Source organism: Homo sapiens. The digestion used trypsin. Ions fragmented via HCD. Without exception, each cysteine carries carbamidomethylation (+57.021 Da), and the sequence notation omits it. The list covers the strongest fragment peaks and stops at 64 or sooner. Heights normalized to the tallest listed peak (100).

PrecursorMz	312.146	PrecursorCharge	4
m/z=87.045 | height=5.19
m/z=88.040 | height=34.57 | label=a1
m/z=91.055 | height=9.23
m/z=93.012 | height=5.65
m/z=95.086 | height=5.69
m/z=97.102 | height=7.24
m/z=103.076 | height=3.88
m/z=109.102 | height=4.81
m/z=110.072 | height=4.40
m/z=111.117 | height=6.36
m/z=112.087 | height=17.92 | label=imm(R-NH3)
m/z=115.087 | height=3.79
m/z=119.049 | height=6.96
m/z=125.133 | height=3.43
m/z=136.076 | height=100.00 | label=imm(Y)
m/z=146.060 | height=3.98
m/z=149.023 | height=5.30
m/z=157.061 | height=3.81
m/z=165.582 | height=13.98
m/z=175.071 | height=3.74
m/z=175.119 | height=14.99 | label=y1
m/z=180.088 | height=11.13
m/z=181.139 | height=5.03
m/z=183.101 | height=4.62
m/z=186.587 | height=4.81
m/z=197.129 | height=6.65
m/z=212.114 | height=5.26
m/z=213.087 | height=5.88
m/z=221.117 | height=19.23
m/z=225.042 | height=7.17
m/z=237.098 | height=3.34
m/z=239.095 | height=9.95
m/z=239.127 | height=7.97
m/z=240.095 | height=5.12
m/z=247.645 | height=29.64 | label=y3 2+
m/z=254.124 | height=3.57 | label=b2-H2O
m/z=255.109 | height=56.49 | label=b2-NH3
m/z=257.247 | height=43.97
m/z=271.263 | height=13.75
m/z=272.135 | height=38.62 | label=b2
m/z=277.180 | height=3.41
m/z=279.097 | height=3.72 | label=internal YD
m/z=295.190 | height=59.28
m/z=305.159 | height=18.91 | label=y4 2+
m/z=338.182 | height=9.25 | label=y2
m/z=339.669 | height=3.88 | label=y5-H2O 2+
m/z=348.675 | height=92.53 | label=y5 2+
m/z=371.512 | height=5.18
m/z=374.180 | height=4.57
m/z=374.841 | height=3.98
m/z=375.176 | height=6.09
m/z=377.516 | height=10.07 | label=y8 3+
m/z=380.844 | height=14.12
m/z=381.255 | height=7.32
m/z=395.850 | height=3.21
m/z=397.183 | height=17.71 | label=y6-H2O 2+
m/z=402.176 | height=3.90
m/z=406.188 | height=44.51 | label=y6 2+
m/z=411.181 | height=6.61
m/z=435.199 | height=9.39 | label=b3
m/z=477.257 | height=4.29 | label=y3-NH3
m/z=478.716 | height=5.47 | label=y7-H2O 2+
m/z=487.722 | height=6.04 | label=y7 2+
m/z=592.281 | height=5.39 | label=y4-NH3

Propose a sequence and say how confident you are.
DRYDSDRYR
Est. probability: 0.99
Competing matches: none

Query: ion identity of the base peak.
The identity of the m/z 136.076 peak is imm(Y): the immonium ion of tyrosine.

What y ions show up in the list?
y1, y2, y3, y4, y5, y6, y7 and y8.